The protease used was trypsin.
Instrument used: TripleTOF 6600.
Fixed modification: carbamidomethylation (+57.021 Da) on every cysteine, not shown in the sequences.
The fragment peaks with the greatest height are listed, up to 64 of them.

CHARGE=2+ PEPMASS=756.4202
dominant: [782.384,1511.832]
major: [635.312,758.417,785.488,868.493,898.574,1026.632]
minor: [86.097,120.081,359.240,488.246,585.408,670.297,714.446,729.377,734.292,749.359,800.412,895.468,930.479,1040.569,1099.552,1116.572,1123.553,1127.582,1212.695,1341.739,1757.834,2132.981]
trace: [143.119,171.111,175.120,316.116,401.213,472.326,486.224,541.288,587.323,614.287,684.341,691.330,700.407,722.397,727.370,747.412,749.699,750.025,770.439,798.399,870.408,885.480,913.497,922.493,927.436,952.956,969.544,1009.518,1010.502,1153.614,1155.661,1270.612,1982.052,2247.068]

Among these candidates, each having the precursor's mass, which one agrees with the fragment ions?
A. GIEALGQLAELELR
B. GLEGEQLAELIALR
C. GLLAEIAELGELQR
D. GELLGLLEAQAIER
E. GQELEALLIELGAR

B (GLEGEQLAELIALR).

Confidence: 0.99
Interpreted peaks: y1 at 175.120; y3 at 359.240; y4 at 472.326; y5 at 585.408; y6 at 714.446; y7 at 785.488; y8 at 898.574; y9 at 1026.632; y10 at 1155.661; y11 at 1212.695; y12 at 1341.739; b2 at 171.111; b5 at 486.224; b6 at 614.287; b7 at 727.370; b8 at 798.399; b9 at 927.436; b11 at 1153.614; a2 at 143.119; p-H2O²⁺ at 747.412; EGE internal at 316.116; L/I immonium at 86.097